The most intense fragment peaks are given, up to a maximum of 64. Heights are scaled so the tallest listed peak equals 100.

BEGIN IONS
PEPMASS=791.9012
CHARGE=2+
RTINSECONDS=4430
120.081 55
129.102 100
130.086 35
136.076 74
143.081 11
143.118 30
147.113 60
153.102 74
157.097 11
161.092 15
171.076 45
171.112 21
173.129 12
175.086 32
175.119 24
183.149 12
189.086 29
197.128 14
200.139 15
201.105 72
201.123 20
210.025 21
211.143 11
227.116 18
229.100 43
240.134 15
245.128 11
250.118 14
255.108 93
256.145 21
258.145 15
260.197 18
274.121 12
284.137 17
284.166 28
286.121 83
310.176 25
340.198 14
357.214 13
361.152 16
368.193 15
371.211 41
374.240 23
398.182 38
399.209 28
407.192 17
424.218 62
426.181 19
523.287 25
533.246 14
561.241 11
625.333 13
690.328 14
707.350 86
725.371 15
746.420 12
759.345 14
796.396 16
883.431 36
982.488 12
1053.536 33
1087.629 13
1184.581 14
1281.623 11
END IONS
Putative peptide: STLPMGISAW[+15.9949]VNYK
Reliability: 0.75
Next best: anything else - 0.25
Peaks accounted for: {"129.10": "y1-H2O", "286.12": "int. PMG", "136.08": "imm(Y)", "424.22": "y3", "147.11": "y1", "171.08": "b2-H2O", "883.43": "y7", "130.09": "y1-NH3", "1053.54": "y9", "189.09": "b2", "399.21": "int. LPMG", "523.29": "y4", "310.18": "y2", "407.19": "y3-NH3", "361.15": "int. SAW[+15.9949]", "796.40": "y6", "161.09": "a2", "258.15": "int. GIS", "240.13": "int. GIS-H2O", "1184.58": "y10", "1281.62": "y11"}

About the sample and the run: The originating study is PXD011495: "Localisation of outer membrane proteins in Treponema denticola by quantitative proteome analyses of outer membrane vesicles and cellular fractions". The sample analysed here came from Treponema denticola ATCC 35405. Label-free proteomics of Treponema denticola outer membrane vesicles and cellular fractions to localise outer membrane proteins and lipoproteins. Whole cell samples are compared with other fractions across replicates. Digestion enzyme: trypsin. MS/MS acquired on Q Exactive.